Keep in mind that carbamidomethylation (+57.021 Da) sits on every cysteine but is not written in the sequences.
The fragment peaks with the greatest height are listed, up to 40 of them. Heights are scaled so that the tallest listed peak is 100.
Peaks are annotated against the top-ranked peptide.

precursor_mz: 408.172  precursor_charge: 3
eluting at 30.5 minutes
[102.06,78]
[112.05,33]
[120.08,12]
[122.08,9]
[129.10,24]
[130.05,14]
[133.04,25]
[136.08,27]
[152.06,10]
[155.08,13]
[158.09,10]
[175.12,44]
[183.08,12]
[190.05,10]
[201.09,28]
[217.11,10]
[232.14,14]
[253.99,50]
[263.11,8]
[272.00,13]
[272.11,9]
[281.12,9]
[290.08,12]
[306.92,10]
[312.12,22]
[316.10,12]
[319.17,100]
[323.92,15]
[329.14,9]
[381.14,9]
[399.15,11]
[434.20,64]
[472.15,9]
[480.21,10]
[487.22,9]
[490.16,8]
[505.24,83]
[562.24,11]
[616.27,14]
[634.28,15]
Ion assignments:
y1 +R	175.12
y2 +G	232.14
y3 +S	319.17
y4 +D	434.20
y5 +A	505.24
y6 +E	634.28
b2 +EA	201.09
b4 +EC	490.16
y1-17	158.09
y5-18	487.22
y6-18	616.27
b2-18	183.08
b3-18	312.12
b4-18	472.15
a1	102.06
int EC	290.08
C(cam) immonium	133.04
Peptide matches:
* EAECVEADSGR [confident]
Modifications: only the fixed ones
Share of listed intensity explained: 62%
Backbone bonds with an ion: 8 of 10

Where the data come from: The biological source of the sample is Homo sapiens. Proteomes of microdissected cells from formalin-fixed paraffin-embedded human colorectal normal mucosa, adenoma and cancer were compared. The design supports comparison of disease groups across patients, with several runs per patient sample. Experimental condition: material: colorectal tissue, microdissected cells (FFPE); clinical group: cancer. Enzyme: trypsin. Fragmented using HCD.